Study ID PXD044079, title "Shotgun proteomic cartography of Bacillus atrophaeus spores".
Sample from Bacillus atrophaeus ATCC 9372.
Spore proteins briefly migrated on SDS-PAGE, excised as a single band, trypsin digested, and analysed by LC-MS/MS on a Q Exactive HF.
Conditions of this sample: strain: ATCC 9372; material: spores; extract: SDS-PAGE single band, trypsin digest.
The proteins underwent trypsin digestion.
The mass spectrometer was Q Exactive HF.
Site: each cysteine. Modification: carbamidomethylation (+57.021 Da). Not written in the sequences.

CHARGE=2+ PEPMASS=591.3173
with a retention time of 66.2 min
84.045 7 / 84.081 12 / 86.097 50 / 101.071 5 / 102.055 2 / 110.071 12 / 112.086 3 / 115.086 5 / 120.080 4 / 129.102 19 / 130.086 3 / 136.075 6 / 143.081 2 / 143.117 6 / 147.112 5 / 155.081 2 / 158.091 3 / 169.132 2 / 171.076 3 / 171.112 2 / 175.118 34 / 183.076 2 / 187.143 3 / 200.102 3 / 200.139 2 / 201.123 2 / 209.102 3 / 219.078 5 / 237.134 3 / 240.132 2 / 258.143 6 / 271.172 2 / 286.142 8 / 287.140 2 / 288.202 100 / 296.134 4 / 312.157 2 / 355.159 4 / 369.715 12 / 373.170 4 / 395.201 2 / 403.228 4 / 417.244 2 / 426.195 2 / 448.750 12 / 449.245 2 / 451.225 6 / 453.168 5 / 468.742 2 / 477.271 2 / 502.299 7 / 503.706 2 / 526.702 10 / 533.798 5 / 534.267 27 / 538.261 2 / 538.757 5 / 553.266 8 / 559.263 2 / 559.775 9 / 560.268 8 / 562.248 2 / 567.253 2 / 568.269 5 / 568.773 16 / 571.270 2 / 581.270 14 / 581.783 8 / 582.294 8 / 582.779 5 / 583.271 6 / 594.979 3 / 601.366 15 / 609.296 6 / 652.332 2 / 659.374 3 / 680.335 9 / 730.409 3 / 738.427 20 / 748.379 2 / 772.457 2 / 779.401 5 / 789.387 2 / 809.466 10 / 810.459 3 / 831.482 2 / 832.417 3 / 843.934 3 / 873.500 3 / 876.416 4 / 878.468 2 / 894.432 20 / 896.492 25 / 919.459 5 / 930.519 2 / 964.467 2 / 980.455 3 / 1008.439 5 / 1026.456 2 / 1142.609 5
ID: DGISAHVVDLR [99%]
Modifications: none | Precursor mass error: +0.0 ppm | Bond coverage: 9 of 10 | Protein: Branched-chain alpha-keto acid dehydrogenase E1 subunit (BATR1942_10325, A0ABM5LYK0) | Position in protein: 227-237
Labelled peaks: L/I immonium = 86.097, H immonium = 110.071, R-NH3 immonium = 112.086, int(GI-CO) = 143.117, y1-NH3 = 158.091, int(GI) = 171.112, y1 = 175.118, int(IS) = 201.123, int(AH) = 209.102, int(HV) = 237.134, a3 = 258.143, y2-NH3 = 271.172, b3 = 286.142, y2 = 288.202, int(SAH) = 296.134, b4-H2O = 355.159, y6++ = 369.715, b4 = 373.170, int(SAHV) = 395.201, y3 = 403.228, b5-H2O = 426.195, y8++ = 448.750, y4 = 502.299, y10++ = 533.798, b6 = 581.270, y5 = 601.366, b7 = 680.335, y6 = 738.427, b8 = 779.401, y7 = 809.466, b9-H2O = 876.416, y8-H2O = 878.468, b9 = 894.432, y8 = 896.492